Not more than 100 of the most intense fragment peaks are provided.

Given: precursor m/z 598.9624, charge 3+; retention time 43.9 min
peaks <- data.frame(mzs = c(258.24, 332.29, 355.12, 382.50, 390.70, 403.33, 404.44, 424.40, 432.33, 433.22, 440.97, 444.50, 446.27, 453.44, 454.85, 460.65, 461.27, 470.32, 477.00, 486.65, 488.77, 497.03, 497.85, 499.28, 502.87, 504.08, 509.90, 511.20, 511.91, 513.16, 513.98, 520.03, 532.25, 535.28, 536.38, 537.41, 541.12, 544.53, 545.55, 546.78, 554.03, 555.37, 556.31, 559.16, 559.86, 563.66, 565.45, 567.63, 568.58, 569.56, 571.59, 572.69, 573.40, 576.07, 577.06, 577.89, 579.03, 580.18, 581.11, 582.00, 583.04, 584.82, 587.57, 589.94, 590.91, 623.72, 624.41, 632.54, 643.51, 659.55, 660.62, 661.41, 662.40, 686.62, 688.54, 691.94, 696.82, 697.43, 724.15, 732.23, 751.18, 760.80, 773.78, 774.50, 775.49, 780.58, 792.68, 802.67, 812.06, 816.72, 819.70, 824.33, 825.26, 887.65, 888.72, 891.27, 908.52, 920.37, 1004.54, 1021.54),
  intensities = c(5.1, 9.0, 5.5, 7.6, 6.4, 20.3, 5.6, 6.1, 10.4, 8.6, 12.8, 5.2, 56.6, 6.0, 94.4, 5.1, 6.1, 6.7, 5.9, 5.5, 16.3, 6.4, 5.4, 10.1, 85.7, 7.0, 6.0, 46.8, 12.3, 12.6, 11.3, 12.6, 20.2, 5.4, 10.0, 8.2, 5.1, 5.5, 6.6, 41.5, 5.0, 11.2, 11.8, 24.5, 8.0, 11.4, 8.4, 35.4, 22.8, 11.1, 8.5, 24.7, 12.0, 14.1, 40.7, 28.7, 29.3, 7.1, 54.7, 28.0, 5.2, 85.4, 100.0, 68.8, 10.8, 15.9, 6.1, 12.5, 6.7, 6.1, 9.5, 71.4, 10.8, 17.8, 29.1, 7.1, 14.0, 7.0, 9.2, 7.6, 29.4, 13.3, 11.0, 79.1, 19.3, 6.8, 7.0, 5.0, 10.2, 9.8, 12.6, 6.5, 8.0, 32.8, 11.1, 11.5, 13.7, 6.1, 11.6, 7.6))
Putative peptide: [+43.0058]-NHEREAQIIEEAGQK - 0.85
Formula: C73H119N25O28
Calculated mass: 1793.8656 Da
Precursor error: -0.1 ppm
Intensity explained: 34%
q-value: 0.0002
Source protein: Protein translocase subunit SecA (secA, P28366)
Taxon: Bacillus subtilis
Neutral mass: 1793.865 Da
Residues whose order the peaks leave open: R4-Q7, G13-Q14
Peaks accounted for: 332.29: y3 | 403.33: y4 | 532.25: y5 | 661.41: y6 | 774.50: y7 | 887.65: y8 | 444.50: y8++ | 686.62: y12++ | 751.18: y13++ | 819.70: y14++ | 546.78: y14+++ | 908.52: b7 | 454.85: b7++ | 1021.54: b8 | 511.20: b8++ | 567.63: b9++ | 632.54: b10++ | 696.82: b11++ | 825.26: b14++ | 258.24: y2-NH3 | 404.44: y4 M+1 | 662.40: y6 M+1 | 775.49: y7 M+1 | 888.72: y8 M+1

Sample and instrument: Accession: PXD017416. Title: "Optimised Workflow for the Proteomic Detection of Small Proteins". Sample origin: Bacillus subtilis subsp. subtilis str. 168. Experimental condition: strain: 168 trp+; material: cells; extract: Lys-C digest; method: LTQ Orbitrap Elite, CID. Precursors were fragmented using CID. Fragment masses are of low resolution, good to about 0.5 m/z.